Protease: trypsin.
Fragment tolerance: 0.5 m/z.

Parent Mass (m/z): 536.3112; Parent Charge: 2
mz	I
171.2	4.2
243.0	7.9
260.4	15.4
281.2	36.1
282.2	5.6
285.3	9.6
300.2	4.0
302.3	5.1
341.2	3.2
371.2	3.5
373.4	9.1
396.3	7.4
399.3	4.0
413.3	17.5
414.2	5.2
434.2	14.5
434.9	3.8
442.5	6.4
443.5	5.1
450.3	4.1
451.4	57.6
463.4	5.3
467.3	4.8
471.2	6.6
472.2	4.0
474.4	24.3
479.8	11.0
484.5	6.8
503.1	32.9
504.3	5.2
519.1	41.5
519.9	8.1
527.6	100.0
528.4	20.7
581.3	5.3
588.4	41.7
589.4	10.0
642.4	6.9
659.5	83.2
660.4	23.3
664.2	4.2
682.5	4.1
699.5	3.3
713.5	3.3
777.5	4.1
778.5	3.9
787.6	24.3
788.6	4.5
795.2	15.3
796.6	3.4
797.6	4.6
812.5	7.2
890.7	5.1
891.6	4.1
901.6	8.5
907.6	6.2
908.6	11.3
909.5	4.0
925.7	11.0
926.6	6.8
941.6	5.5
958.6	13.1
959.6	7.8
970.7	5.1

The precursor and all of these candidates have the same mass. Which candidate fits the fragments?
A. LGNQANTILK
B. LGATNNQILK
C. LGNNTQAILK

Option A: LGNQANTILK.

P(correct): 99%
Explained peaks: parent-H2O++ = 527.6, y6 = 659.5, y8++ = 451.4, y5 = 588.4, y4 = 474.4, y7 = 787.6, y6 M+1 = 660.4, b4 = 413.3, y2 = 260.4, y9 = 958.6, b9-NH3 = 908.6, y9++ = 479.8, b9 = 925.7, y5 M+1 = 589.4, b3 = 285.3, y3 = 373.4, y8 = 901.6, y9 M+1 = 959.6, b4-NH3 = 396.3, b8 = 812.5, y6-NH3 = 642.4, b5 = 484.5, b9 M+1 = 926.6, b9-H2O = 907.6, y9-NH3 = 941.6, b6-NH3 = 581.3, b4 M+1 = 414.2, b5-NH3 = 467.3, y7 M+1 = 788.6, b2 = 171.2, b7-NH3 = 682.5, b9-NH3 M+1 = 909.5, b7 = 699.5